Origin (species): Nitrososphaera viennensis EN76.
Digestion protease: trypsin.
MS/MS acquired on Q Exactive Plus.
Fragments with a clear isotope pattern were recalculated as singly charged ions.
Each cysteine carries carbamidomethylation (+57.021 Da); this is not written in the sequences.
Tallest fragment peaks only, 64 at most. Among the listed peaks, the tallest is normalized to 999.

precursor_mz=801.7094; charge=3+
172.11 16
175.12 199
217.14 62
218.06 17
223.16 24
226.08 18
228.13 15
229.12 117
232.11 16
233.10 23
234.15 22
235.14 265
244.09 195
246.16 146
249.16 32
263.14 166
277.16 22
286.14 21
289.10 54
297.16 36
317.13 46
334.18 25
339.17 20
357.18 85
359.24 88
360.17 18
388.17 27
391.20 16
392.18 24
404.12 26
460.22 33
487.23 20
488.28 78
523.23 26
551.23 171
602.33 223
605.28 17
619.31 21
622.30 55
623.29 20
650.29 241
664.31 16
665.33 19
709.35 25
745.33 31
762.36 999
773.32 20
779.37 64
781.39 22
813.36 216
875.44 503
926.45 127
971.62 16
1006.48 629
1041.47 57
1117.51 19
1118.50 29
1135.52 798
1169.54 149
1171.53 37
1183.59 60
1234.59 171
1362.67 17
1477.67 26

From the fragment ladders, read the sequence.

Precursor: m/z 801.7094; charge: 3+; neutral mass: 2402.106 Da.

From the C-terminus, the y series, with water plus one proton (19.018) as its origin:
y1 175.12: +156.10 = R
y2 246.16: +71.04 = A
y3 359.24: +113.08 = L/I
y4 488.28: +129.04 = E
y5 602.33: +114.05 = N
y6 762.36: +160.03 = C(+57.02)
y7 875.44: +113.08 = L/I
y8 1006.48: +131.04 = M
y9 1135.52: +129.04 = E
y10 1234.59: +99.07 = V
y12 1477.67: +243.08 = possibly D + Q, or E + N (order not shown)
Gap between the last y ion and the whole peptide (MH+): 925.44 = residues not identified by this step

The b series goes from the N-terminus, and its starting value is a proton (1.007):
b2 263.14: +262.13 = possibly V + Y (order not shown)
b3 334.18: +71.04 = A
b4 391.20: +57.02 = G
b5 551.23: +160.03 = C(+57.02)
b6 650.29: +99.06 = V
b7 813.36: +163.07 = Y
b8 926.45: +113.09 = L/I
b9 1041.47: +115.02 = D
b10 1169.54: +128.07 = Q

Together the steps give [262.13 Da]AGCVYLDQVEMLCNELAR, with each open stretch written as its mass. Any L could be I.

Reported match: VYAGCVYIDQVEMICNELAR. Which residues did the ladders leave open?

- VY: calculated 262.132, observed 262.13
Peptide mass: 2402.107 Da (calculated).

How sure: 99%
Annotation: 175.12 = y1 +R, 246.16 = y2 +A, 359.24 = y3 +L, 488.28 = y4 +E, 602.33 = y5 +N, 762.36 = y6 +C, 875.44 = y7 +I, 1006.48 = y8 +M, 1135.52 = y9 +E, 1234.59 = y10 +V, 1477.67 = y12 +DQ, 263.14 = b2 +VY, 334.18 = b3 +A, 391.20 = b4 +G, 551.23 = b5 +C, 650.29 = b6 +V, 813.36 = b7 +Y, 926.45 = b8 +I, 1041.47 = b9 +D, 1169.54 = b10 +Q, 745.33 = y6-NH3, 1117.51 = y9-H2O, 1118.50 = y9-NH3, 235.14 = a2, 523.23 = a5, 622.30 = a6, 218.06 = int GC, 228.13 = int QV, 229.12 = int ID, 244.09 = int DQ, 249.16 = int YI-CO, 277.16 = int YI, 289.10 = int AGC, 317.13 = int GCV, 357.18 = int IDQ, 388.17 = int ICN, 392.18 = int YID, 404.12 = int CNE